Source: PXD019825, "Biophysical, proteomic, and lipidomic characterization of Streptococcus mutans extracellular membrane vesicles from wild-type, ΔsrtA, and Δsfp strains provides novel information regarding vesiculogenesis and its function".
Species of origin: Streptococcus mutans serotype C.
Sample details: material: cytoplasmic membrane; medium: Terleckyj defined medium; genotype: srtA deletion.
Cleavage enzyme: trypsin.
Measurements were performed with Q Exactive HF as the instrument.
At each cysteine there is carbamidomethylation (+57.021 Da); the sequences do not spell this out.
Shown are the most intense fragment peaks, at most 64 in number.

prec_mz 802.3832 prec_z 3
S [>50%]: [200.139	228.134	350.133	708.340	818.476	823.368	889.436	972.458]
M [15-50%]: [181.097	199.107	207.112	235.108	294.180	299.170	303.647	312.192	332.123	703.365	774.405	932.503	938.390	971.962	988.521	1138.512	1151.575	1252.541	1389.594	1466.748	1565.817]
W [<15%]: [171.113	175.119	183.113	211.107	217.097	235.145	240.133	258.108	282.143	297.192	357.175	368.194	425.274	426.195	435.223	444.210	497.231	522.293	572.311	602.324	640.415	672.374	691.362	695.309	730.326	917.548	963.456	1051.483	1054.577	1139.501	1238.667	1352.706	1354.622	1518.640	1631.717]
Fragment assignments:
ion	m/z
y1	175.119
a2	207.112
b2-H2O	217.097
b2	235.108
int LPT-H2O	294.180
int LPT	312.192
b3-H2O	332.123
b3	350.133
int LPTI	425.274
y12++	695.309
y6	708.340
b7	774.405
y7	823.368
y8	938.390
y17-NH3++	963.456
y17++	971.962
y17++ 13C	972.458
y9	1051.483
y10	1138.512
y11	1252.541
y12	1389.594
y13	1518.640
y14	1631.717
Putative peptide: FSDLPTILEHNSIDN(+0.98)GQNFSR
Certainty: confident, 99%
Runners-up: none close
Modifications: deamidation on N15
Formula: C104H157N29O37
Backbone bonds with an ion: 13 of 20
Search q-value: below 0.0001
Protein match: Xaa-Pro dipeptidyl-peptidase (pepX, Q8DVS2)
Position in protein: 643-663